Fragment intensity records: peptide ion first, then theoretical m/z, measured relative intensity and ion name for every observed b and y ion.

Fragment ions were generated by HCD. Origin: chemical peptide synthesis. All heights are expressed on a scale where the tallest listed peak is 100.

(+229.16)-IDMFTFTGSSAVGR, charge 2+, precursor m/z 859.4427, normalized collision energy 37
175.119	31	y1
232.140	10	y2
331.209	7	y3
343.254	36	b1
402.246	7	y4
458.281	100	b2
489.278	6	y5
576.310	4	y6
589.322	23	b3
633.331	11	y7
734.379	11	y8
736.390	20	b4
837.438	32	b5
881.448	11	y9
982.495	15	y10
984.506	10	b6
1085.554	5	b7
1129.564	12	y11
1142.575	3	b8
1229.607	2	b9
1260.604	27	y12
1316.639	2	b10
1375.631	14	y13
1387.677	2	b11
1543.766	1	b13

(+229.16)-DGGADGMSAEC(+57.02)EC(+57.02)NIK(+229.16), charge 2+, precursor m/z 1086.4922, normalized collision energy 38
345.197	45	b1
376.276	70	y1
402.219	9	b2
459.240	18	b3
489.360	19	y2
530.277	13	b4
603.403	18	y3
645.304	100	b5
702.326	26	b6
763.433	20	y4
833.366	22	b7
892.476	8	y5
920.398	19	b8
991.435	11	b9
1052.507	13	y6
1120.478	14	b10
1181.549	5	y7
1280.508	4	b11
1339.618	5	y9
1409.551	3	b12
1527.680	7	y11
1683.625	2	b14

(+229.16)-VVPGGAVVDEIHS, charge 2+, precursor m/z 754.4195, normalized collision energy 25
243.109	100	y2
329.239	19	b1
356.193	12	y3
428.307	48	b2
485.235	8	y4
582.381	2	b4
600.262	5	y5
639.403	1	b5
699.331	3	y6
701.898	7	b12^2
710.440	9	b6
809.508	10	b7
908.577	4	b8
1023.604	4	b9
1080.532	5	y11
1152.646	7	b10
1265.730	9	b11

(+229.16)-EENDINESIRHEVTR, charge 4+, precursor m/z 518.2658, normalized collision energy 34
175.119	7	y1
359.213	5	b1
375.235	4	y3
399.222	2	y6^2
414.218	2	y10^3
451.913	1	y11^3
455.764	3	y7^2
488.255	9	b2
499.281	22	y8^2
504.278	3	y4
563.802	22	y9^2
602.298	11	b3
620.823	100	y10^2
641.337	3	y5
677.365	9	y11^2
717.325	55	b4
734.879	2	y12^2
830.409	4	b5